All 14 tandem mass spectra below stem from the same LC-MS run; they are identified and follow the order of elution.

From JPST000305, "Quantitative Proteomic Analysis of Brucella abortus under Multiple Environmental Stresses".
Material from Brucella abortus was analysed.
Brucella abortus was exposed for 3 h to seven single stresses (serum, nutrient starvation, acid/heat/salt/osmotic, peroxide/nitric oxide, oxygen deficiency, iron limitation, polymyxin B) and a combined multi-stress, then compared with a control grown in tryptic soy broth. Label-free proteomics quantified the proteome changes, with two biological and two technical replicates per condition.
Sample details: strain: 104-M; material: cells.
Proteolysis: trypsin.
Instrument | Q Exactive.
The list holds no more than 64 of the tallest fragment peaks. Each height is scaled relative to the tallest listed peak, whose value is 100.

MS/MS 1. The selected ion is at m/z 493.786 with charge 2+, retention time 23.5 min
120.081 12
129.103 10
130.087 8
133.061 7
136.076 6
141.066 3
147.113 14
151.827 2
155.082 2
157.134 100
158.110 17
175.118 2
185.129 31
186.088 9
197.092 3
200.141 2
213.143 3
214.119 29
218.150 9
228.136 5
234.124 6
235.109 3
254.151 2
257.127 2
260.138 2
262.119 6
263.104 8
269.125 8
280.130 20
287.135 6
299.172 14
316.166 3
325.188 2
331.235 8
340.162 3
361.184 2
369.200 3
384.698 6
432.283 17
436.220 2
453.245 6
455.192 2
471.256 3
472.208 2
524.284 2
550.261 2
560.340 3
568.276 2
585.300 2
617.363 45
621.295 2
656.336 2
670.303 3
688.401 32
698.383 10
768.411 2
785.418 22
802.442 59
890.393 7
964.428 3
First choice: ALNAGQTLAK
Posterior probability: 0.99
Peak labels: {"y1 +K": 147.113, "y2 +A": 218.150, "y3 +L": 331.235, "y4 +T": 432.283, "y5 +Q": 560.340, "y6 +G": 617.363, "y7 +A": 688.401, "y8 +N": 802.442, "b2 +AL": 185.129, "b3 +N": 299.172, "b7": 656.336, "y1-H2O": 129.103, "y1-NH3": 130.087, "y2-H2O": 200.141, "y8-NH3": 785.418, "a2": 157.134, "internal NA": 186.088, "internal LN": 228.136, "internal AGQ": 257.127, "internal GQT-H2O": 269.125, "internal GQT": 287.135}

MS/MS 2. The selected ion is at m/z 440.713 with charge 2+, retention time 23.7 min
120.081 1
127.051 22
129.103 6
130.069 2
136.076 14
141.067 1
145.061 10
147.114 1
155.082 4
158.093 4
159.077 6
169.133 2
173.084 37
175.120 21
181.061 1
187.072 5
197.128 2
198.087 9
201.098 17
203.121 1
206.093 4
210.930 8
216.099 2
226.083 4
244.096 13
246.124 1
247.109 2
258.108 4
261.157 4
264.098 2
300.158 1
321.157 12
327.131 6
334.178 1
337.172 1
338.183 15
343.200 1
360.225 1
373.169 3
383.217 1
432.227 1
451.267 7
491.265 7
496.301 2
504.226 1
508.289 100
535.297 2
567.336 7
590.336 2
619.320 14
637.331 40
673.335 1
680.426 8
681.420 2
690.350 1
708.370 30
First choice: GDAEGLYR
Posterior probability: 0.99
Peak labels: {"y1 +R": 175.120, "y2 +Y": 338.183, "y3 +L": 451.267, "y4 +G": 508.289, "y5 +E": 637.331, "y6 +A": 708.370, "b3 +GDA": 244.096, "y1-NH3": 158.093, "y2-NH3": 321.157, "y4-NH3": 491.265, "y5-H2O": 619.320, "b3-H2O": 226.083, "a2": 145.061, "a3": 216.099, "internal DA-CO": 159.077, "internal DA": 187.072, "internal AEG": 258.108, "internal EGL": 300.158, "internal GLY": 334.178, "immonium Y": 136.076}

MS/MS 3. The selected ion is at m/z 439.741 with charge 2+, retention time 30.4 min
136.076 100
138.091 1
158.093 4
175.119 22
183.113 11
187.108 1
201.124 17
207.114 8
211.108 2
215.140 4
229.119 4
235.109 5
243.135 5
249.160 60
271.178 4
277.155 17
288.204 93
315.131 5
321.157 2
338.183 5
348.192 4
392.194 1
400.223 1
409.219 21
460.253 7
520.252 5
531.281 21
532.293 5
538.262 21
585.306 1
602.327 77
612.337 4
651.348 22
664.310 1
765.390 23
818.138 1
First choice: LYAAGDIR
Posterior probability: 0.99
Peak labels: {"y1 +R": 175.119, "y2 +I": 288.204, "y4 +GD": 460.253, "y6 +AA": 602.327, "y7 +Y": 765.390, "b2 +LY": 277.155, "b3 +A": 348.192, "y1-NH3": 158.093, "y2-NH3": 271.178, "y6-NH3": 585.306, "a2": 249.160, "internal DI-CO": 201.124, "internal YA-CO": 207.114, "internal DI": 229.119, "internal YA": 235.109, "internal AAGD": 315.131, "immonium Y": 136.076}

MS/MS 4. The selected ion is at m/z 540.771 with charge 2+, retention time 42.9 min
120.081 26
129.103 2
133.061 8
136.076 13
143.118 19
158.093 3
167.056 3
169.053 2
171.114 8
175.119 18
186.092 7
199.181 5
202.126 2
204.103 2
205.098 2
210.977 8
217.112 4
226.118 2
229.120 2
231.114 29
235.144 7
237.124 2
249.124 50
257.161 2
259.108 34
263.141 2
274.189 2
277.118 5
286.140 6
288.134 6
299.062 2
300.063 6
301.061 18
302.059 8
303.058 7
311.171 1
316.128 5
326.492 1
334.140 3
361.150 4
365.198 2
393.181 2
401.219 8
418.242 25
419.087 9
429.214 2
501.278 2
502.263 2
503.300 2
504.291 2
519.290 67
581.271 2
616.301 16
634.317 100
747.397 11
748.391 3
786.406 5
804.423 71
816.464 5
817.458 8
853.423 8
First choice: EFGLDTGSVR
Posterior probability: 0.99
Peak labels: {"y1 +R": 175.119, "y2 +V": 274.189, "y4 +GS": 418.242, "y5 +T": 519.290, "y6 +D": 634.317, "y7 +L": 747.397, "y8 +G": 804.423, "b2 +EF": 277.118, "b3 +G": 334.140, "y1-NH3": 158.093, "y2-NH3": 257.161, "y4-NH3": 401.219, "y5-H2O": 501.278, "y5-NH3": 502.263, "y6-H2O": 616.301, "y7-H2O²⁺": 365.198, "y8-H2O": 786.406, "b2-H2O": 259.108, "b3-H2O": 316.128, "b4-H2O": 429.214, "a2": 249.124, "internal GL-CO": 143.118, "internal GL": 171.114, "internal FG": 205.098, "internal LD": 229.120, "internal GLD": 286.140, "immonium F": 120.081}

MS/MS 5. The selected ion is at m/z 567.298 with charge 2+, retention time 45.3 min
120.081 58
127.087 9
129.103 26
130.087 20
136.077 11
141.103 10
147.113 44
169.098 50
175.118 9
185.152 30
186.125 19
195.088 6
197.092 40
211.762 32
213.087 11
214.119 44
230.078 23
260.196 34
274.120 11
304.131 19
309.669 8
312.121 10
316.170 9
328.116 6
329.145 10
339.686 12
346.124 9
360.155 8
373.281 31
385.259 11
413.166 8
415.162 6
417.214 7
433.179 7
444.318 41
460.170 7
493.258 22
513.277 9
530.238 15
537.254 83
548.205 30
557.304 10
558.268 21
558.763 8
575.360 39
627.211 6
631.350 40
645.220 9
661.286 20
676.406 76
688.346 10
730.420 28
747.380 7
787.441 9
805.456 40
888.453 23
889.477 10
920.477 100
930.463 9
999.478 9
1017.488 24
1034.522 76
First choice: VNDETMALLK
Posterior probability: 0.99
Peak labels: {"y1 +K": 147.113, "y2 +L": 260.196, "y3 +L": 373.281, "y4 +A": 444.318, "y5 +M": 575.360, "y6 +T": 676.406, "y7 +E": 805.456, "y8 +D": 920.477, "y9 +N": 1034.522, "b2 +VN": 214.119, "b3 +D": 329.145, "y1-H2O": 129.103, "y1-NH3": 130.087, "y7-H2O": 787.441, "y9-NH3": 1017.488, "b2-NH3": 197.092, "b3-NH3": 312.121, "a2": 186.125, "internal ND": 230.078, "internal TMA": 304.131, "internal MAL": 316.170, "internal DET-H2O": 328.116, "internal DET": 346.124, "internal ETMA": 433.179, "internal NDET": 460.170}

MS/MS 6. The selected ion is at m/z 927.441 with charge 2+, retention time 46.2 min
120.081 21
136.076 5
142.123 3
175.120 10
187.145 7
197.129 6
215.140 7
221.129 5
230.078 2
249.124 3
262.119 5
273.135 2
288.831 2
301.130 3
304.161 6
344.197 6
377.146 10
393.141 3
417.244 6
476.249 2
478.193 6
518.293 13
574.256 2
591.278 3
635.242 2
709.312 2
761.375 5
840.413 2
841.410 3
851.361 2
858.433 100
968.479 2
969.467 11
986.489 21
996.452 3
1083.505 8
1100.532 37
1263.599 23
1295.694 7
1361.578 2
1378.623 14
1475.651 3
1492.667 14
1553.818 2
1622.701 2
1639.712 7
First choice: ITFNDYNQPNETLER
Posterior probability: 0.99
Peak labels: {"y1 +R": 175.120, "y2 +E": 304.161, "y3 +L": 417.244, "y4 +T": 518.293, "y6 +NE": 761.375, "y7 +P": 858.433, "y8 +Q": 986.489, "y9 +N": 1100.532, "y10 +Y": 1263.599, "y11 +D": 1378.623, "y12 +N": 1492.667, "y13 +F": 1639.712, "b2 +IT": 215.140, "b4 +FN": 476.249, "b5 +D": 591.278, "b8 +YNQ": 996.452, "y7-H2O": 840.413, "y7-NH3": 841.410, "y8-H2O": 968.479, "y8-NH3": 969.467, "y9-NH3": 1083.505, "y11-NH3": 1361.578, "y12-NH3": 1475.651, "y13-NH3": 1622.701, "b2-H2O": 197.129, "b3-H2O": 344.197, "b5-NH3": 574.256, "b7-NH3": 851.361, "a2": 187.145, "internal TF-CO": 221.129, "internal ND": 230.078, "internal TF": 249.124, "internal FN": 262.119, "internal FND": 377.146, "internal NDY": 393.141, "internal TFND": 478.193, "immonium F": 120.081, "immonium Y": 136.076}

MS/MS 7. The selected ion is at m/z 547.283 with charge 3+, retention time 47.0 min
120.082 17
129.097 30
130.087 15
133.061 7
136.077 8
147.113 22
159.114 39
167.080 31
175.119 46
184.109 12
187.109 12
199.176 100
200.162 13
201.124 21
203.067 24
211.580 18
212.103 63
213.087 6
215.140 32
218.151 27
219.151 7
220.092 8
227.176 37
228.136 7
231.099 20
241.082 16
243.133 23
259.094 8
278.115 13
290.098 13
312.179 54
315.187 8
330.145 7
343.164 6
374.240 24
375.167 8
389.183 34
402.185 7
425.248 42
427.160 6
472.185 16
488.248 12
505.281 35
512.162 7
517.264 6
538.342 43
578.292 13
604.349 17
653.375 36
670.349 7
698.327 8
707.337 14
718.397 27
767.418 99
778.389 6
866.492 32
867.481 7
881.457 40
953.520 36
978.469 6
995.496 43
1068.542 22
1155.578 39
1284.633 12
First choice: ILEESDSVNDLIHR
Posterior probability: 0.99
Peak labels: {"y1 +R": 175.119, "y2 +H": 312.179, "y4 +LI": 538.342, "y5 +D": 653.375, "y6 +N": 767.418, "y7 +V": 866.492, "y8 +S": 953.520, "y9 +D": 1068.542, "y10 +S": 1155.578, "y10²⁺": 578.292, "y11 +E": 1284.633, "y12²⁺ +E": 707.337, "b2 +IL": 227.176, "y12-H2O²⁺": 698.327, "internal SDS": 290.098, "internal NDL": 343.164}

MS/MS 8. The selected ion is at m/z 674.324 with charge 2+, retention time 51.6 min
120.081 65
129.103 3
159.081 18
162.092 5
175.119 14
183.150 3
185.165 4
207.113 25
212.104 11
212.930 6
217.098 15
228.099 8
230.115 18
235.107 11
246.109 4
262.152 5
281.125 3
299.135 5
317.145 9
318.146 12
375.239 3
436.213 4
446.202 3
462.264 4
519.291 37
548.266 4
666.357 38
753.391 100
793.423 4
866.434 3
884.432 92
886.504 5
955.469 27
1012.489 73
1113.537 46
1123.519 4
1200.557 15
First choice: FSTGAMSFGSISR
Posterior probability: 0.99
Peak labels: {"y1 +R": 175.119, "y2 +S": 262.152, "y3 +I": 375.239, "y4 +S": 462.264, "y5 +G": 519.291, "y6 +F": 666.357, "y7 +S": 753.391, "y8 +M": 884.432, "y9 +A": 955.469, "y10 +G": 1012.489, "y11 +T": 1113.537, "y12 +S": 1200.557, "b2 +FS": 235.107, "y11-H2O²⁺": 548.266, "b2-H2O": 217.098, "b3-H2O": 318.146, "b5-H2O": 446.202, "a2": 207.113, "internal TGA-H2O": 212.104, "internal STG-H2O": 228.099, "internal TGA": 230.115, "internal STG": 246.109, "internal STGA": 317.145, "immonium F": 120.081}

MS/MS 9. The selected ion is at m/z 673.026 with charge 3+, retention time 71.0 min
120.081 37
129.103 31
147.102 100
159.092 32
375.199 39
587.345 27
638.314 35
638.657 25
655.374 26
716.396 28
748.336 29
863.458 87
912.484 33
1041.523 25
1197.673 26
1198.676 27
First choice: KAGADIVGAEELFEIVNGGK
Posterior probability: 0.90
Peak labels: {"y4": 375.199, "y6 +IV": 587.345, "y7 +E": 716.396, "y8 +F": 863.458, "b7": 655.374, "b10 +GAE": 912.484, "b11 +E": 1041.523, "y1-H2O": 129.103, "immonium F": 120.081}

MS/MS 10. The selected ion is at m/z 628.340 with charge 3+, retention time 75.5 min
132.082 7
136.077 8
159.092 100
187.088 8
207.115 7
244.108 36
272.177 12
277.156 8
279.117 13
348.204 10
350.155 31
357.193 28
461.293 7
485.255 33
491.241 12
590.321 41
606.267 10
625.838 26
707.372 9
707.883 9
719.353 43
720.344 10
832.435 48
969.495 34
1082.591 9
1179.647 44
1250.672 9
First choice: IGWIYAPLHIIDAMNR
Posterior probability: 0.99
Peak labels: {"y4": 491.241, "y5 +D": 606.267, "y6 +I": 719.353, "y7 +I": 832.435, "y8 +H": 969.495, "y8²⁺": 485.255, "y9 +L": 1082.591, "y10 +P": 1179.647, "y10²⁺": 590.321, "y11 +A": 1250.672, "y11²⁺": 625.838, "y12²⁺ +Y": 707.372, "b3 +IGW": 357.193, "internal GW": 244.108, "internal IY": 277.156, "internal PLH": 348.204, "immonium Y": 136.077, "immonium W": 159.092}

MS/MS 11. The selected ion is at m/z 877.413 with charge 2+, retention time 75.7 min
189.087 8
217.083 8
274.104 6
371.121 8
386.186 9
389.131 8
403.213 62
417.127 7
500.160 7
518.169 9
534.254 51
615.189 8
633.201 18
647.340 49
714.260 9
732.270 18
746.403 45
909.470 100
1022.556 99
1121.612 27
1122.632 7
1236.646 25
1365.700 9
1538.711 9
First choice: DTGDEDVLYVLMPMR
Posterior probability: 0.99
Peak labels: {"y3 +PMR": 403.213, "y4 +M": 534.254, "y5 +L": 647.340, "y6 +V": 746.403, "y7 +Y": 909.470, "y8 +L": 1022.556, "y10 +DV": 1236.646, "y11 +E": 1365.700, "b2 +DT": 217.083, "b3 +G": 274.104, "b4 +D": 389.131, "b5 +E": 518.169, "b6 +D": 633.201, "b7 +V": 732.270, "y3-NH3": 386.186, "b4-H2O": 371.121, "b5-H2O": 500.160, "b6-H2O": 615.189, "b7-H2O": 714.260, "a2": 189.087, "internal GDED": 417.127}

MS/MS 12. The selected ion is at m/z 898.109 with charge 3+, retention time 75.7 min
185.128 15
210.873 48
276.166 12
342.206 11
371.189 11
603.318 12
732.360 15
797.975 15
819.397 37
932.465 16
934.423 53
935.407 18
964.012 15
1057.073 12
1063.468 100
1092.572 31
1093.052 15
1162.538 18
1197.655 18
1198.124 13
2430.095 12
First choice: LAADLYGLDILEENVEDSENNVTR
Posterior probability: 0.90
Peak labels: {"y2 +TR": 276.166, "y5 +NNV": 603.318, "y6 +E": 732.360, "y7 +S": 819.397, "y8 +D": 934.423, "y9 +E": 1063.468, "y10 +V": 1162.538, "b2 +LA": 185.128, "b4 +AD": 371.189, "b9": 932.465}

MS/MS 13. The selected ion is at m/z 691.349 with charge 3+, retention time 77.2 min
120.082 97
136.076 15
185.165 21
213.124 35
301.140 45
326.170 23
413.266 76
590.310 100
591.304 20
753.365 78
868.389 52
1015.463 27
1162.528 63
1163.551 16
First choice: IVMAAPDIVFFDYPGNFR
Posterior probability: 0.90
Peak labels: {"y5": 590.310, "y6 +Y": 753.365, "y7 +D": 868.389, "y8 +F": 1015.463, "y9 +F": 1162.528, "a2": 185.165, "internal PDI": 326.170, "immonium F": 120.082, "immonium Y": 136.076}

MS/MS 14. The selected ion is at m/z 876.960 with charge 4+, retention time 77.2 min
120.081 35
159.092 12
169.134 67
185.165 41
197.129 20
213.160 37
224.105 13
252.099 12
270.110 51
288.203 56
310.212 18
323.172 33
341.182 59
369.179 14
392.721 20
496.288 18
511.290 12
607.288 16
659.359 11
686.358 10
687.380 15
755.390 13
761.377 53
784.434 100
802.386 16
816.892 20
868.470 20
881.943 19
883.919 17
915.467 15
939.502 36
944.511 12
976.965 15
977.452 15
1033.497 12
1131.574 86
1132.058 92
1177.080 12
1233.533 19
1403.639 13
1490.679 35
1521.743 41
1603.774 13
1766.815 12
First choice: IVESPTGALALTFDDVLLQPGHSEVMPGQVDLR
Posterior probability: 0.90
Peak labels: {"y2 +LR": 288.203, "y6": 687.380, "y7 +P": 784.434, "y7²⁺": 392.721, "y8 +M": 915.467, "y14": 1521.743, "y14²⁺": 761.377, "y16²⁺ +LQ": 881.943, "b2 +IV": 213.160, "b8": 755.390, "b9 +L": 868.470, "b10 +A": 939.502, "y11-NH3²⁺": 607.288, "y15-NH3²⁺": 816.892, "a2": 185.165, "internal PTGALA": 511.290, "immonium F": 120.081}
Another precursor seems to contribute: DGPVPVLWYLSGLTC[+57.0215]THQNVMDK [z=3] - b3 270.110, b4 369.179, y10 1233.533, y12 1403.639, y13 1490.679, y15 1766.815